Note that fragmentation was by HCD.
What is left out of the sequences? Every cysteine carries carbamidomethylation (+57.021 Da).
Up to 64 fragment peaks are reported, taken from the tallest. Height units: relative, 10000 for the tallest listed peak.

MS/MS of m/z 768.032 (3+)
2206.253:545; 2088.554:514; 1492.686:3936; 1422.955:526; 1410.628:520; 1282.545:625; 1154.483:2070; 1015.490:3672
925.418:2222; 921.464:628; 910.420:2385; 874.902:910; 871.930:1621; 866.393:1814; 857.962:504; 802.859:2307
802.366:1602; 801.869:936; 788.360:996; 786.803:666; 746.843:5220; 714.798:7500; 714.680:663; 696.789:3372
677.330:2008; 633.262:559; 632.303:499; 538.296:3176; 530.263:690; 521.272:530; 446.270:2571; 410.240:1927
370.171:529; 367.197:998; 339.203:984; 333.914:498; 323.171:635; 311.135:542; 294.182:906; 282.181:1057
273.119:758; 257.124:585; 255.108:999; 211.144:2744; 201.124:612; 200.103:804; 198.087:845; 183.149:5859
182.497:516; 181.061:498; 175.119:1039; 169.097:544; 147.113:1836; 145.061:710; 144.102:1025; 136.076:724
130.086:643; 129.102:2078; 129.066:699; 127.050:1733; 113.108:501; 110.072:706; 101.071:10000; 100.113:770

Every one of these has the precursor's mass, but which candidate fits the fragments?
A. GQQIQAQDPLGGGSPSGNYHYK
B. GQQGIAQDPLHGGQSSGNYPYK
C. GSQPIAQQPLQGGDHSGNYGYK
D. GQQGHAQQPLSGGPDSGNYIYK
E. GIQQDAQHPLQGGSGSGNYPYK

Selected: C, GSQPIAQQPLQGGDHSGNYGYK. How many b and y ions does each candidate match? 1 for A, 1 for B, 15 for C, 2 for D and 1 for E.

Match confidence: high
Peak labels: {"147.11": "y1", "367.20": "y3", "530.26": "y4", "788.36": "y7", "925.42": "y8", "1154.48": "y11", "1282.55": "y12", "1492.69": "y14", "746.84": "y14^2", "874.90": "y16^2", "910.42": "y17^2", "1015.49": "y19^2", "677.33": "y19^3", "145.06": "b2", "273.12": "b3", "370.17": "b4", "129.10": "y1-H2O", "130.09": "y1-NH3", "257.12": "y4-NH3^2", "633.26": "y12-NH3^2", "801.87": "y15-H2O^2", "802.37": "y15-NH3^2", "866.39": "y16-NH3^2", "127.05": "b2-H2O", "255.11": "b3-H2O", "282.18": "internal-PIA", "339.20": "internal-QPI", "410.24": "internal-QPIA", "538.30": "internal-PIAQQ", "101.07": "immonium Q", "110.07": "immonium H", "136.08": "immonium Y"}